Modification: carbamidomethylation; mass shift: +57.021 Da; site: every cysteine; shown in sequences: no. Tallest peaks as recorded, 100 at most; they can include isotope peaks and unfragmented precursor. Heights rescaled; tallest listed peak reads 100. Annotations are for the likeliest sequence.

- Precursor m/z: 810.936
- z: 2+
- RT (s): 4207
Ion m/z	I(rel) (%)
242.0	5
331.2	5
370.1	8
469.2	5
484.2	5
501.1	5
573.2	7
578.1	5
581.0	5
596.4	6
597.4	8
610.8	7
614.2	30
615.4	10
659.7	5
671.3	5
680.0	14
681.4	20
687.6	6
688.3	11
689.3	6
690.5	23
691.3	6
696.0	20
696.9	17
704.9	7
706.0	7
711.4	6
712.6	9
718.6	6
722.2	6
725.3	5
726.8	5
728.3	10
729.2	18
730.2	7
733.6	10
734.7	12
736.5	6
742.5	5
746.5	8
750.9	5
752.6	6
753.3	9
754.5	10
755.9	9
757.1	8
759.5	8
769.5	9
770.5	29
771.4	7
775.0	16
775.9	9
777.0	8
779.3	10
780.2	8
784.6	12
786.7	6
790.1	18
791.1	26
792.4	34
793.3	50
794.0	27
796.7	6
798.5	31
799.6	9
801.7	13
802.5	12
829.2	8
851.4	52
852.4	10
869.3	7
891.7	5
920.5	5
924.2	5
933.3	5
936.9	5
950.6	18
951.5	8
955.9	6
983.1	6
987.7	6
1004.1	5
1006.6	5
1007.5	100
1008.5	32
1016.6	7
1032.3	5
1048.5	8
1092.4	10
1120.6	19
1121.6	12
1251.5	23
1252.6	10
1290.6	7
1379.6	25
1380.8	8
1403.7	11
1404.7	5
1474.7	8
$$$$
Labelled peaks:
242.0: b_2
331.2: y_3
370.1: b_3
484.2: b_4-NH3
501.1: b_4
573.2: y_5
596.4: b_5-H2O
597.4: b_5-NH3
614.2: b_5
615.4: b_5 13C
681.4: y_12-H2O++
688.3: y_6
689.3: y_6 13C
690.5: y_12++
753.3: b_7-NH3
754.5: y_13++
770.5: b_7
771.4: b_7 13C
801.7: precursor-H2O++
851.4: y_7
852.4: y_7 13C
950.6: y_8
951.5: y_8 13C
1007.5: y_9
1008.5: y_9 13C
1048.5: b_9
1120.6: y_10
1121.6: y_10 13C
1251.5: y_11
1252.6: y_11 13C
1290.6: b_11
1379.6: y_12
1380.8: y_12 13C
1403.7: b_12
1404.7: b_12 13C
1474.7: b_13
Candidate: LQQMLGVYDEILAK (50%); else LQQMIGVYDEILAK (50%)
The sequence fits with Ile and with Leu.
Observed mass: 1619.857 Da

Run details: The digesting enzyme was trypsin. Fragmentation type: CID. Fragment masses are of low resolution, good to about 0.5 m/z.